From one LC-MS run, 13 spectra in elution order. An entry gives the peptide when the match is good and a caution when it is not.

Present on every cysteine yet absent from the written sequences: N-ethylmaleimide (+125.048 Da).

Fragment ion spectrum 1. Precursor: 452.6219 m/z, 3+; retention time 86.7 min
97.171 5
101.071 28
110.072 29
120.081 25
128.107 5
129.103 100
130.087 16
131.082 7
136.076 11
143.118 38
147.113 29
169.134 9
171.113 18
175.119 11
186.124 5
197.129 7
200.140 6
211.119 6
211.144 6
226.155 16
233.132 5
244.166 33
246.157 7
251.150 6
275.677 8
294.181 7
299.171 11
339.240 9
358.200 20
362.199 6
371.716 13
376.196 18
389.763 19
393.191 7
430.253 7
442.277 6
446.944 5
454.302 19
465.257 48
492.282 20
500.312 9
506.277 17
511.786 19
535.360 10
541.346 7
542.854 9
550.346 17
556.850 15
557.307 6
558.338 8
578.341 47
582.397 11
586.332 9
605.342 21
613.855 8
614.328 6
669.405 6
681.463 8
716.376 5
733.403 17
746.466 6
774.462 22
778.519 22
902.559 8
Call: [Delta:H(2)C(2)]-ARPNLPVKPLPK
ID confidence: about even, 50%
Peak identities: 129.10 -> y1-H2O | 130.09 -> y1-NH3 | 147.11 -> y1 | 226.16 -> y2-H2O | 233.13 -> b4++ | 244.17 -> y2 | 339.24 -> y3-H2O | 389.76 -> y7++ | 446.94 -> parent-NH3+++ | 454.30 -> y4 | 465.26 -> b4 | 500.31 -> b9++ | 535.36 -> int(PVKPL) | 550.35 -> a5 | 556.85 -> b10++ | 578.34 -> b5 | 582.40 -> y5 | 681.46 -> y6 | 746.47 -> a7 | 774.46 -> b7 | 778.52 -> y7 | 902.56 -> b8

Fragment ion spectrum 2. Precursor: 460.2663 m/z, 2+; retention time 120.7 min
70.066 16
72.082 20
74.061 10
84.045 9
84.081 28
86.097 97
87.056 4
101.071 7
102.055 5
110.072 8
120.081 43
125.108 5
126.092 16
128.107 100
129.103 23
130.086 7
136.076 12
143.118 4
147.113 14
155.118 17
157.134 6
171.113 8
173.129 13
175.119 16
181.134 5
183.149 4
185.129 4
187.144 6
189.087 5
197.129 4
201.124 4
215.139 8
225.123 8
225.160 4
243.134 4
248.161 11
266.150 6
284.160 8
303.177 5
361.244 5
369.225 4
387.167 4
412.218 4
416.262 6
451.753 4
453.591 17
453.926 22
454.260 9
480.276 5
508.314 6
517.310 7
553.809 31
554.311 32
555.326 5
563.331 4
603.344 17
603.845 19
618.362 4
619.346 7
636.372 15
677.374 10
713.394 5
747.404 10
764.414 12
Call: [Acetyl]-LQQFLTK
ID confidence: more likely than not, 75%
Peak identities: 74.06 -> immonium T | 84.05 -> immonium Q-NH3 | 84.08 -> immonium K-NH3 | 86.10 -> immonium L/I | 101.07 -> immonium Q | 120.08 -> immonium F | 128.11 -> a1 | 129.10 -> y1-H2O | 130.09 -> y1-NH3 | 147.11 -> y1 | 187.14 -> int(LT-CO) | 197.13 -> int(LT-H2O) | 215.14 -> int(LT) | 248.16 -> y2 | 266.15 -> b2-H2O | 284.16 -> b2 | 361.24 -> y3 | 412.22 -> b3 | 451.75 -> parent-NH3++ | 508.31 -> y4 | 618.36 -> y5-H2O | 619.35 -> y5-NH3 | 636.37 -> y5 | 747.40 -> y6-NH3

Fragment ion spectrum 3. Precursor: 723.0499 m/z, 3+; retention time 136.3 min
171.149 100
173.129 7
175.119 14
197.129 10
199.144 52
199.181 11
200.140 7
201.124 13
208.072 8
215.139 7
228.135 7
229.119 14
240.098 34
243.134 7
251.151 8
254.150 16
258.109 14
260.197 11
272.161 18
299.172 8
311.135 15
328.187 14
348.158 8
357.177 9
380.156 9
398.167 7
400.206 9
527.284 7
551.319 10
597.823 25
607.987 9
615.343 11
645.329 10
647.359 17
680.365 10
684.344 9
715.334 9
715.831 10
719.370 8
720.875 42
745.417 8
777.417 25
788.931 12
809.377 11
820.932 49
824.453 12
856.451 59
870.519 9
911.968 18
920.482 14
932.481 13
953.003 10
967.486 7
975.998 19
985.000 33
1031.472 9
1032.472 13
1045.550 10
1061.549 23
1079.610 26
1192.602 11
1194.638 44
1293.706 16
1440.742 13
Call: VVEQASIM[Oxidation]VN[Deamidated]GTLKEYQIK
ID confidence: almost certain, 99%
Peak identities: 171.15 -> a2 | 173.13 -> int(SI-CO) | 197.13 -> int(TL-H2O) | 199.14 -> b2 | 201.12 -> int(SI) | 215.14 -> int(TL) | 229.12 -> int(VE) | 240.10 -> int(EQ-H2O) | 254.15 -> int(ASI-H2O) | 258.11 -> int(EQ) | 260.20 -> y2 | 272.16 -> int(ASI) | 328.19 -> b3 | 348.16 -> int(SIM[Oxidation]) | 357.18 -> int(VEQ) | 527.28 -> b5 | 551.32 -> y4 | 597.82 -> y10++ | 647.36 -> y11++ | 680.37 -> y5 | 720.88 -> y12++ | 745.42 -> y13-CH4SO++ | 777.42 -> y13++ | 788.93 -> y14-CH4SO++ | 820.93 -> y14++ | 824.45 -> y15-CH4SO++ | 856.45 -> y15++ | 911.97 -> y16-NH3++ | 920.48 -> y16++ | 953.00 -> y17-CH4SO++ | 976.00 -> y17-H2O++ | 985.00 -> y17++ | 1079.61 -> y9 | 1194.64 -> y10 | 1293.71 -> y11 | 1440.74 -> y12

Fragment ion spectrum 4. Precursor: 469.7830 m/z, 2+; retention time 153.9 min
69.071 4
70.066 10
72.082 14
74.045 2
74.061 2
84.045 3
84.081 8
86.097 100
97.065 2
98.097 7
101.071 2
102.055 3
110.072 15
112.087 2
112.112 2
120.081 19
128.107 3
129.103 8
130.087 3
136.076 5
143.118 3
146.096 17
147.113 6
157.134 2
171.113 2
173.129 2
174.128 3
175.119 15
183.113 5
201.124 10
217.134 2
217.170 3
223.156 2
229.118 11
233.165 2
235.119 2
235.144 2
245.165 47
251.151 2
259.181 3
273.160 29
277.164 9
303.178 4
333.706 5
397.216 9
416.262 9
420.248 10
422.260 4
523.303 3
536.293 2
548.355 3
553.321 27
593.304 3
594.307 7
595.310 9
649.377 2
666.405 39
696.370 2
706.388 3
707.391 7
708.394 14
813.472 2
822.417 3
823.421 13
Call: [Delta:H(2)C(2)]-VFLHIQR
ID confidence: more likely than not, 75%
Peak identities: 72.08 -> immonium V | 84.05 -> immonium Q-NH3 | 86.10 -> immonium L/I | 98.10 -> a1 | 101.07 -> immonium Q | 110.07 -> immonium H | 112.09 -> immonium R-NH3 | 120.08 -> immonium F | 175.12 -> y1 | 223.16 -> int(LH-CO) | 245.17 -> a2 | 251.15 -> int(LH) | 273.16 -> b2 | 277.16 -> y4++ | 303.18 -> y2 | 333.71 -> y5++ | 416.26 -> y3 | 523.30 -> b4 | 536.29 -> y4-NH3 | 553.32 -> y4 | 649.38 -> y5-NH3 | 666.41 -> y5 | 813.47 -> y6

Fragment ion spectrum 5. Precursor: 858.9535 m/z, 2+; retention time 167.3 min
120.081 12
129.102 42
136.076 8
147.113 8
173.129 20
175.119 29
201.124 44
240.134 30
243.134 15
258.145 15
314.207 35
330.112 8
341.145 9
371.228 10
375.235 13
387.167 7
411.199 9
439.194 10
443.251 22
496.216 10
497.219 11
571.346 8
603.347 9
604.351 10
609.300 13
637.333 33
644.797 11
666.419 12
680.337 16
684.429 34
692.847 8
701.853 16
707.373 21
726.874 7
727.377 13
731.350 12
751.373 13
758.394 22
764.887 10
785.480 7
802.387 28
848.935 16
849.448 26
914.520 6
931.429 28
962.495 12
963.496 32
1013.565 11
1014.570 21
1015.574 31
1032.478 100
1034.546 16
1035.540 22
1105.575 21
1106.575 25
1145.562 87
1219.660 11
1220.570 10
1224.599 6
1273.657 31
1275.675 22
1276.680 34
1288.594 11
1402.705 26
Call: SLLEKLTEANCTIR with an M+1 precursor
ID confidence: almost certain, 99%
Peak identities: 173.13 -> a2 | 175.12 -> y1 | 201.12 -> b2 | 240.13 -> int(EK-H2O) | 243.13 -> int(LE) | 258.15 -> int(EK) | 314.21 -> b3 | 330.11 -> int(CT) | 371.23 -> int(LEK) | 443.25 -> b4 | 571.35 -> b5 | 637.33 -> y10++ | 666.42 -> b6-H2O | 684.43 -> b6 | 692.85 -> y11-H2O++ | 701.85 -> y11++ | 731.35 -> y5 | 758.39 -> y12++ | 785.48 -> b7 | 802.39 -> y6 | 849.45 -> parent-H2O++ | 914.52 -> b8 | 931.43 -> y7 | 1032.48 -> y8 | 1145.56 -> y9 | 1273.66 -> y10 | 1402.71 -> y11

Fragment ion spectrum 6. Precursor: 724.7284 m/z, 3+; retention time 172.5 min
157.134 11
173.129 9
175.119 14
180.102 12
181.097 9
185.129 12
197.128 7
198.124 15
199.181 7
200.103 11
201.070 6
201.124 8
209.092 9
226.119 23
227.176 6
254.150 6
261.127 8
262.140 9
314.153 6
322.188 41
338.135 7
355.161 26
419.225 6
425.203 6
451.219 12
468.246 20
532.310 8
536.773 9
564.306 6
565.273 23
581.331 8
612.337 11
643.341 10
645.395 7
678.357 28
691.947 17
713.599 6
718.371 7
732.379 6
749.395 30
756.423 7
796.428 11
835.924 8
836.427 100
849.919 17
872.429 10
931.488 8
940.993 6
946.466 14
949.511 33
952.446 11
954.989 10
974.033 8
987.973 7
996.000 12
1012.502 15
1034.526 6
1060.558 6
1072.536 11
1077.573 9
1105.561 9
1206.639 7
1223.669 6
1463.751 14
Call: [Delta:H(2)C(2)]-QAELLKPTSTQISAIQDFR
ID confidence: about even, 50%
Peak identities: 157.13 -> int(AI-CO) | 173.13 -> int(IS-CO) | 175.12 -> y1 | 185.13 -> int(AI) | 198.12 -> a2 | 199.18 -> int(LL-CO) | 201.12 -> int(IS) | 209.09 -> b2-NH3 | 226.12 -> b2 | 227.18 -> int(LL) | 322.19 -> y2 | 338.14 -> b3-NH3 | 355.16 -> b3 | 451.22 -> b4-NH3 | 468.25 -> b4 | 564.31 -> b5-NH3 | 565.27 -> y4 | 581.33 -> b5 | 612.34 -> b11++ | 678.36 -> y5 | 732.38 -> y13++ | 749.40 -> y6 | 796.43 -> y14++ | 836.43 -> y7 | 949.51 -> y8 | 974.03 -> y17++ | 1077.57 -> y9 | 1206.64 -> b11-NH3 | 1223.67 -> b11 | 1463.75 -> y13

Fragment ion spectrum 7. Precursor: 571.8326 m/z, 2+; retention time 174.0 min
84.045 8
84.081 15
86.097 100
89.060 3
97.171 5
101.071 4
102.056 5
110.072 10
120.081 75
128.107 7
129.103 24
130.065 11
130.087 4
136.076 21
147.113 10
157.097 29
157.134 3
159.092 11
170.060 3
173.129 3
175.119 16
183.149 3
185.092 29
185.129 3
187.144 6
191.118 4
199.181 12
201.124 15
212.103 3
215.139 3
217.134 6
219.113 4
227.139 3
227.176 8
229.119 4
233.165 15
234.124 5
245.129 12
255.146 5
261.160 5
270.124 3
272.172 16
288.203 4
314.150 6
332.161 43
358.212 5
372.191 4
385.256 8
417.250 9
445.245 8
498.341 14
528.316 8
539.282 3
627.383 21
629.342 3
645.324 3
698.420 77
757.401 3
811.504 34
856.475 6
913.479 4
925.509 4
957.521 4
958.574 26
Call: SPFIAQ[Deamidated]ILPR
ID confidence: almost certain, 99%
Peak identities: 86.10 -> immonium L/I | 120.08 -> immonium F | 157.10 -> a2 | 157.13 -> int(IA-CO) | 175.12 -> y1 | 185.09 -> b2 | 185.13 -> int(IA) | 199.18 -> int(IL-CO) | 217.13 -> int(PF-CO) | 227.18 -> int(IL) | 233.17 -> int(FI-CO) | 245.13 -> int(PF) | 255.15 -> y2-NH3 | 261.16 -> int(FI) | 272.17 -> y2 | 314.15 -> b3-H2O | 332.16 -> b3 | 358.21 -> int(PFI) | 385.26 -> y3 | 417.25 -> a4 | 445.25 -> b4 | 498.34 -> y4 | 528.32 -> y9++ | 627.38 -> y5 | 645.32 -> b6 | 698.42 -> y6 | 811.50 -> y7 | 958.57 -> y8

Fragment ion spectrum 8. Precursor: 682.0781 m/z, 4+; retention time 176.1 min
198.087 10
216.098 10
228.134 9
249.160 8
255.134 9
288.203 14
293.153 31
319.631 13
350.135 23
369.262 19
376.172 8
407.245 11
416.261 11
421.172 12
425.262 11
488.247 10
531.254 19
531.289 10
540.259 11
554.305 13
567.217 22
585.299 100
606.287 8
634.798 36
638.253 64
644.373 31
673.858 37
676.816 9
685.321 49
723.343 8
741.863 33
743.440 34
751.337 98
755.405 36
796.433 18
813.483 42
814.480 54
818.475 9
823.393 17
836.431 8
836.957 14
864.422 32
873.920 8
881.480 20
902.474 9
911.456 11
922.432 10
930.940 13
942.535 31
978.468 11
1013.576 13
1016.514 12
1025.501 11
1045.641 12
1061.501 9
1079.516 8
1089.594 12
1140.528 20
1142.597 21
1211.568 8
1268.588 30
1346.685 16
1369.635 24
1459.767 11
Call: HGENEAIINTYLTGADNDLEEHIR with an M+1 precursor
ID confidence: almost certain, 99%
Peak identities: 198.09 -> int(NT-H2O) | 216.10 -> int(NT) | 228.13 -> int(IN) | 288.20 -> y2 | 319.63 -> b6++ | 376.17 -> b7++ | 425.26 -> y3 | 531.25 -> b10-H2O++ | 540.26 -> b10++ | 554.31 -> y4 | 567.22 -> b5 | 606.29 -> y10++ | 634.80 -> y11++ | 638.25 -> b6 | 685.32 -> y12++ | 723.34 -> a7 | 741.86 -> y13++ | 751.34 -> b7 | 796.43 -> y6 | 823.39 -> y14++ | 836.43 -> a8 | 864.42 -> b8 | 873.92 -> y15++ | 911.46 -> y7 | 922.43 -> y16-NH3++ | 930.94 -> y16++ | 978.47 -> b9 | 1025.50 -> y8 | 1061.50 -> b10-H2O | 1079.52 -> b10 | 1140.53 -> y9 | 1211.57 -> y10 | 1268.59 -> y11 | 1369.64 -> y12

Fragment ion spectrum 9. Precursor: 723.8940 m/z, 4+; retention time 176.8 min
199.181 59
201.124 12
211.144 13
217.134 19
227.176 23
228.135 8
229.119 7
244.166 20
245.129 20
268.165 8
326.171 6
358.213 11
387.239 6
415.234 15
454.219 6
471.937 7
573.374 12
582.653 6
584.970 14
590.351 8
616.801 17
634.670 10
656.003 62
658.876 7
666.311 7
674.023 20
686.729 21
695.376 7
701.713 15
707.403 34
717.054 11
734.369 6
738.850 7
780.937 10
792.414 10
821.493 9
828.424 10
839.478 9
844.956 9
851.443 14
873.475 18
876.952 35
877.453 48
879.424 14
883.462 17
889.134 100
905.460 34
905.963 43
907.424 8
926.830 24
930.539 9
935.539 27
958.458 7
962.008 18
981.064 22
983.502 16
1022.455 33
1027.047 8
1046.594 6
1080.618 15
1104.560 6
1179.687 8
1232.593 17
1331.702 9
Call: IILYRDGVSEGQFPHVLQHELTAIR with an M+1 precursor
ID confidence: almost certain, 99%
Peak identities: 199.18 -> a2 | 227.18 -> b2 | 471.94 -> y12+++ | 573.37 -> y5 | 582.65 -> y15+++ | 590.35 -> y10++ | 658.88 -> y11++ | 695.38 -> y24++++ | 707.40 -> y12++ | 780.94 -> y13++ | 839.48 -> y7 | 851.44 -> y22+++ | 873.48 -> y15++ | 889.13 -> y23+++ | 926.83 -> y24+++ | 930.54 -> b8 | 1027.05 -> b18++ | 1080.62 -> y9 | 1179.69 -> y10 | 1331.70 -> b12

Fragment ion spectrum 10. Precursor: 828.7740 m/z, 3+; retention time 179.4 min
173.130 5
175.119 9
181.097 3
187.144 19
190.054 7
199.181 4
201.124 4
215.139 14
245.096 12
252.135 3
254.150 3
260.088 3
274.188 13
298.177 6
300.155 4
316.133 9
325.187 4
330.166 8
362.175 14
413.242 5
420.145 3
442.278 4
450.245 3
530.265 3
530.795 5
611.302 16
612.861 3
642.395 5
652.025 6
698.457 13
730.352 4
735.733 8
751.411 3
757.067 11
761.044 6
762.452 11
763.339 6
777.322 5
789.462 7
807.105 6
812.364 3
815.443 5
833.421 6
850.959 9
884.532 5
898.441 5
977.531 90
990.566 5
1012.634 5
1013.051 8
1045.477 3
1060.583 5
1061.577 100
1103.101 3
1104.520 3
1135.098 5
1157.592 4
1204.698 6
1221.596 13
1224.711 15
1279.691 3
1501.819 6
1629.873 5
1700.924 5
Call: TLM[Oxidation]PAPGVAGAGGYPDKWPTLIVR with an M+1 precursor
ID confidence: almost certain, 99%
Peak identities: 175.12 -> y1 | 187.14 -> a2 | 215.14 -> b2 | 245.10 -> int(M[Oxidation]P) | 254.15 -> int(PGV) | 274.19 -> y2 | 298.18 -> b3-CH4SO | 316.13 -> int(M[Oxidation]PA) | 325.19 -> int(APGV) | 362.18 -> b3 | 530.27 -> b5 | 612.86 -> y10++ | 698.46 -> y6 | 751.41 -> y13++ | 757.07 -> y22+++ | 807.11 -> parent-CH4SO+++ | 815.44 -> y15++ | 850.96 -> y16++ | 884.53 -> y7 | 977.53 -> y19++ | 1012.63 -> y8 | 1013.05 -> y20++ | 1061.58 -> y21++ | 1103.10 -> y22-CH4SO++ | 1135.10 -> y22++ | 1224.71 -> y10 | 1501.82 -> y13 | 1629.87 -> y15 | 1700.92 -> y16

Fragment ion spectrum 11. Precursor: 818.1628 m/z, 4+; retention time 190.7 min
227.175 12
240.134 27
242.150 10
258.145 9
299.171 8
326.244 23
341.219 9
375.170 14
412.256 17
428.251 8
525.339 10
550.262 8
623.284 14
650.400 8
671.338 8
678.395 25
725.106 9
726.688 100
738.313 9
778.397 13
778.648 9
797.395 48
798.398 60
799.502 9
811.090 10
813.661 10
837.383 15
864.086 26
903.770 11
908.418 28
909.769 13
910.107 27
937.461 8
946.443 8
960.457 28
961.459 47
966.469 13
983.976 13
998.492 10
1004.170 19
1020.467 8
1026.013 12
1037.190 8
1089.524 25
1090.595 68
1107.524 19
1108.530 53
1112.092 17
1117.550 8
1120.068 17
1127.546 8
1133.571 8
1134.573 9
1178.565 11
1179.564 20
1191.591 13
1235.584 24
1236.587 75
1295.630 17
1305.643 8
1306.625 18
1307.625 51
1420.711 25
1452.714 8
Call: GTVIGIHPVTDPNPVRLECVHAVDTFCK with an M+2 precursor
ID confidence: almost certain, 99%
Peak identities: 240.13 -> b3-H2O | 258.15 -> b3 | 375.17 -> y2 | 428.25 -> b5 | 623.28 -> y4 | 650.40 -> a7 | 678.40 -> b7 | 726.69 -> y17+++ | 738.31 -> y5 | 811.09 -> b22+++ | 837.38 -> y6 | 864.09 -> y21+++ | 908.42 -> y7 | 909.77 -> y22+++ | 910.11 -> y22+++ isotope | 966.47 -> y24+++ | 983.98 -> y15++ | 1004.17 -> y25+++ | 1037.19 -> y26+++ | 1089.52 -> y17++ | 1090.60 -> b11 | 1112.09 -> b20++ | 1295.63 -> y21++ | 1420.71 -> y23++

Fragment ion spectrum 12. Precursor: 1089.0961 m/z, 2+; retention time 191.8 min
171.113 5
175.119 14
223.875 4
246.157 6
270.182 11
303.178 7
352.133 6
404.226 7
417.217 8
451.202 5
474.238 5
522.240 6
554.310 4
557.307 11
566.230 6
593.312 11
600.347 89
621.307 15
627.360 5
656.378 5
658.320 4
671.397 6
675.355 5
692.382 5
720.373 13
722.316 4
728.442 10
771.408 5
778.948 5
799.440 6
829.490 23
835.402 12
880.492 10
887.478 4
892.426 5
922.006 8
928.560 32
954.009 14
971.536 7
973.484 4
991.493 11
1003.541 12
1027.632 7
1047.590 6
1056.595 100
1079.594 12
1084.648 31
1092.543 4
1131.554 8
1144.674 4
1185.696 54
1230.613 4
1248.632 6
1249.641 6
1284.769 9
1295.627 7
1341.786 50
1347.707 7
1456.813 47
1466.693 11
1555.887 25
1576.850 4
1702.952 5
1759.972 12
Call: GLVM[Oxidation]GFVDGVTGVVTKPVTGAR with an M+1 precursor
ID confidence: almost certain, 99%
Peak identities: 171.11 -> b2 | 175.12 -> y1 | 246.16 -> y2 | 270.18 -> b3 | 303.18 -> y3 | 352.13 -> int(M[Oxidation]GF) | 404.23 -> y4 | 417.22 -> b4 | 451.20 -> int(VM[Oxidation]GF) | 474.24 -> b5 | 557.31 -> b6-CH4SO | 593.31 -> a6 | 600.35 -> y6 | 621.31 -> b6 | 656.38 -> b7-CH4SO | 671.40 -> y14++ | 692.38 -> a7 | 720.37 -> b7 | 728.44 -> y7 | 771.41 -> b8-CH4SO | 829.49 -> y8 | 835.40 -> b8 | 880.49 -> y18++ | 892.43 -> b9 | 922.01 -> y19-CH4SO++ | 928.56 -> y9 | 954.01 -> y19++ | 973.48 -> b10-H2O | 991.49 -> b10 | 1003.54 -> y20++ | 1027.63 -> y10 | 1056.60 -> parent-CH4SO++ | 1079.59 -> parent-H2O++ | 1084.65 -> y11 | 1092.54 -> b11 | 1131.55 -> b12-H2O | 1185.70 -> y12 | 1230.61 -> b13-H2O | 1248.63 -> b13 | 1249.64 -> b13 isotope | 1284.77 -> y13 | 1341.79 -> y14 | 1347.71 -> b14 | 1456.81 -> y15 | 1555.89 -> y16 | 1576.85 -> b16 | 1702.95 -> y17 | 1759.97 -> y18

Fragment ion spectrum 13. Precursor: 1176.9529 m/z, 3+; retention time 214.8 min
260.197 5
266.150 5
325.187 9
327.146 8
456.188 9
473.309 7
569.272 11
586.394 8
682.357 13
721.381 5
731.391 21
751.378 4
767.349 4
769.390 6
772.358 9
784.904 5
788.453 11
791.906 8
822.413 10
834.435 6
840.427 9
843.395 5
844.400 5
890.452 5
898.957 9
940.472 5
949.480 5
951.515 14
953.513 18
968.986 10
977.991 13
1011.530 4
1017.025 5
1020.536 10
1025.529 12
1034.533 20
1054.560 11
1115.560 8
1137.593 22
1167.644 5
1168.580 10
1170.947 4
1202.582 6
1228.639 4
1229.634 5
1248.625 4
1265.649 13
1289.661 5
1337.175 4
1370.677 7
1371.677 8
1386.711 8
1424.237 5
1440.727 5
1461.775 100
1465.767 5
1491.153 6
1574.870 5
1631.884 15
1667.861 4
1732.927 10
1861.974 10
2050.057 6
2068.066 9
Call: [Acetyl]-HFELLSALTKEEQVETGLPVQWYSDINVIK
ID confidence: more likely than not, 80%
Peak identities: 260.20 -> y2 | 325.19 -> int(PVQ) | 327.15 -> b2 | 456.19 -> b3 | 473.31 -> y4 | 569.27 -> b4 | 586.39 -> y5 | 682.36 -> b5 | 731.39 -> y12++ | 751.38 -> b6-H2O | 769.39 -> b6 | 784.90 -> b13++ | 788.45 -> y7 | 822.41 -> b7-H2O | 834.44 -> b14++ | 840.43 -> b7 | 890.45 -> b15-NH3++ | 898.96 -> b15++ | 940.47 -> b16-H2O++ | 949.48 -> b16++ | 951.52 -> y8 | 953.51 -> b8 | 968.99 -> b17-H2O++ | 977.99 -> b17++ | 1025.53 -> b18-H2O++ | 1034.53 -> b18++ | 1054.56 -> b9 | 1137.59 -> y9 | 1170.95 -> parent-H2O+++ | 1229.63 -> y21-NH3++ | 1248.63 -> y10-NH3 | 1265.65 -> y10 | 1289.66 -> b22++ | 1424.24 -> y25++ | 1440.73 -> b12 | 1461.78 -> y12 | 1574.87 -> y13 | 1631.88 -> y14 | 1667.86 -> b14 | 1732.93 -> y15 | 1861.97 -> y16 | 2050.06 -> b18-H2O | 2068.07 -> b18

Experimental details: Organism: Drosophila melanogaster. The sample: strain: S2R+; material: cells; genotype: control knockdown (lacZ dsRNA). Enzyme used for proteolysis: trypsin. Fragmentation was carried out by HCD, with Q Exactive Plus as the instrument.